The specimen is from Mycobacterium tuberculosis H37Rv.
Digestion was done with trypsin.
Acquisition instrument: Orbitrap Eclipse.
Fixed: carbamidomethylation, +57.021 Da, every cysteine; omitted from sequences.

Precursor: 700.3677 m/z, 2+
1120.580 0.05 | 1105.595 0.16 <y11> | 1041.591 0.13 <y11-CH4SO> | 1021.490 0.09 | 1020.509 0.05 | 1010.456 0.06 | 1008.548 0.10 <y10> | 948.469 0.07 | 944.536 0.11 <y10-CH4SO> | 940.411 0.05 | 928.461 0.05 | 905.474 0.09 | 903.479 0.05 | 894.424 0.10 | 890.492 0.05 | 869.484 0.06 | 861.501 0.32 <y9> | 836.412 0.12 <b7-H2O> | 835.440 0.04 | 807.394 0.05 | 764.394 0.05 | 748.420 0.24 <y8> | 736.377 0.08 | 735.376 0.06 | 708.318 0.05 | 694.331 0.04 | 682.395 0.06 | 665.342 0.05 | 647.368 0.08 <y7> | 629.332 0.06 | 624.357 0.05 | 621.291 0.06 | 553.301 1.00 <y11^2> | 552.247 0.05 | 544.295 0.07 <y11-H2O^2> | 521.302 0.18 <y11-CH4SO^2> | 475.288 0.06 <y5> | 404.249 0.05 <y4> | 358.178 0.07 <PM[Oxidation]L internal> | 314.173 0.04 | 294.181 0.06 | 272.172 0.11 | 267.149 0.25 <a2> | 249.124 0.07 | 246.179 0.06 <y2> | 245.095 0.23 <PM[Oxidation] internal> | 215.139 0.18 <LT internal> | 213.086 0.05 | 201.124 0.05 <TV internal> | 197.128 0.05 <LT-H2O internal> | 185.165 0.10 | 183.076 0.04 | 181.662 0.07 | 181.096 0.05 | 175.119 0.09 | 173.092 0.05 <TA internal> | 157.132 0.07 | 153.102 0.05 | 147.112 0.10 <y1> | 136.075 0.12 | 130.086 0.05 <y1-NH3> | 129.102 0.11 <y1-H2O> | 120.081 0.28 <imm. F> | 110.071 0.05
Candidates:
- FFPM[Oxidation]LTTAAGTVK [99%]
PTMs: oxidation on M4
Chemical formula: C65H102N14O18S
Calculated monoisotopic mass: 1398.7217 Da
Mass error: -0.6 ppm
Matched intensity: 63%
Bond coverage: 9 of 12
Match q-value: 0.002
Protein match: NAD(P) transhydrogenase subunit alpha part 1 (pntAa, P96832)
Residues: 157-169
Neutral mass: 1398.721 Da
Residues whose order the peaks leave open: T7-A8, G10-T11